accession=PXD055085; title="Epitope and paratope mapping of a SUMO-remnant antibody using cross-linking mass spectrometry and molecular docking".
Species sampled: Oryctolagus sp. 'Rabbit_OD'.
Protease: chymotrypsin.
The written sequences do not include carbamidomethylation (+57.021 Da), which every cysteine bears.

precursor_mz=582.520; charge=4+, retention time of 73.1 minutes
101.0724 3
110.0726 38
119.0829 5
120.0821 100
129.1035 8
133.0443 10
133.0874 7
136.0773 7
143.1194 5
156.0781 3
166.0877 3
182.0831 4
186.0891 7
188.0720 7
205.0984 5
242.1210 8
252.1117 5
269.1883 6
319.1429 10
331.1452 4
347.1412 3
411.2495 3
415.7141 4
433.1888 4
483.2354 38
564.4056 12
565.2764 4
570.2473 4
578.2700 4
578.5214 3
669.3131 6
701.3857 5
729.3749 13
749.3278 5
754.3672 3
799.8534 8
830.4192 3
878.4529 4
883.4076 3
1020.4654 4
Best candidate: [Delta:H(2)C(2)]-QRGDVFTCSVMHEALHNHY
Certainty: 0.85
Next best: something unlisted, 0.15
Matched intensity: 78%
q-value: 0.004
Measured neutral mass: 2326.051 Da
Order not shown by the fragments: Q1-D4, V5-F6, S9-M11, A14-L15
Interpreted peaks:
101.0724 3 imm. Q
110.0726 38 imm. H
119.0829 5 ?
120.0821 100 imm. F
129.1035 8 ?
133.0443 10 imm. C(cam)
133.0874 7 ?
136.0773 7 imm. Y
143.1194 5 ?
156.0781 3 ?
166.0877 3 ?
182.0831 4 y1
186.0891 7 ?
188.0720 7 ?
205.0984 5 ?
242.1210 8 b4^2+
252.1117 5 int(HN)
269.1883 6 ?
319.1429 10 y2
331.1452 4 ?
347.1412 3 int(CSV)
411.2495 3 ?
415.7141 4 b7^2+
433.1888 4 y3
483.2354 38 b4
564.4056 12 ?
565.2764 4 b5-17
570.2473 4 y4
578.2700 4 prec-17^4+
578.5214 3 prec-17^4+ iso1
669.3131 6 y11^2+
701.3857 5 ?
729.3749 13 b6
749.3278 5 y12^2+
754.3672 3 y6
799.8534 8 y13^2+
830.4192 3 b7
878.4529 4 ?
883.4076 3 y7
1020.4654 4 y8